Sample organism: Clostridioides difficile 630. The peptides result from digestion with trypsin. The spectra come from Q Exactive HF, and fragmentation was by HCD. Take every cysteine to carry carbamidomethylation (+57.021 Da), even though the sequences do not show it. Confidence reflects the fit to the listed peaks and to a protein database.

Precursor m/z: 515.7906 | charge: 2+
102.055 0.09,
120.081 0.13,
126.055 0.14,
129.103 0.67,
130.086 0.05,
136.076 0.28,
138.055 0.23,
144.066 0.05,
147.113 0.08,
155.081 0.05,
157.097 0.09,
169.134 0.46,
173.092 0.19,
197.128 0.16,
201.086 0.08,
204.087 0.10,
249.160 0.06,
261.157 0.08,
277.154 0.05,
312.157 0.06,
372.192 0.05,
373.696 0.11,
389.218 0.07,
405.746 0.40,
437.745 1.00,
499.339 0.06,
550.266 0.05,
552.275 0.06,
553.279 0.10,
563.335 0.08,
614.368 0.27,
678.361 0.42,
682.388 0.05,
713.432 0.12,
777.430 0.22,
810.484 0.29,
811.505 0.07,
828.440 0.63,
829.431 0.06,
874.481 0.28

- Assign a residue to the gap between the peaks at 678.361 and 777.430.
  Between the peaks lies a gap of 99.069, matching valine (V), for which the residue mass is 99.068.

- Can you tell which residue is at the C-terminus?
  Lysine, K.

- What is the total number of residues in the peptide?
  Peptide length = 9 residues.

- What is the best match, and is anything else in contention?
  GVPVDM[Oxidation]LRK (99%)

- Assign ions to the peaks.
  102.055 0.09 ?,
120.081 0.13 ?,
126.055 0.14 ?,
129.103 0.67 a2+,
130.086 0.05 y1-NH3+,
136.076 0.28 ?,
138.055 0.23 ?,
144.066 0.05 ?,
147.113 0.08 y1+,
155.081 0.05 ?,
157.097 0.09 b2+,
169.134 0.46 ?,
173.092 0.19 ?,
197.128 0.16 ?,
201.086 0.08 ?,
204.087 0.10 ?,
249.160 0.06 ?,
261.157 0.08 ?,
277.154 0.05 ?,
312.157 0.06 int. PVD,
372.192 0.05 ?,
373.696 0.11 ?,
389.218 0.07 y6++,
405.746 0.40 y7-CH4SO++,
437.745 1.00 y7++,
499.339 0.06 y4-CH4SO+,
550.266 0.05 ?,
552.275 0.06 ?,
553.279 0.10 ?,
563.335 0.08 y4+,
614.368 0.27 ?,
678.361 0.42 y5+,
682.388 0.05 ?,
713.432 0.12 y6-CH4SO+,
777.430 0.22 y6+,
810.484 0.29 y7-CH4SO+,
811.505 0.07 ?,
828.440 0.63 ?,
829.431 0.06 ?,
874.481 0.28 y7+

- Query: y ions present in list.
  y1, y4, y5, y6 and y7.

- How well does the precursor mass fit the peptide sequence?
  Using the theoretical m/z of 515.7893, one obtains an error of +2.5 ppm.

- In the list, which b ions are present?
  b2.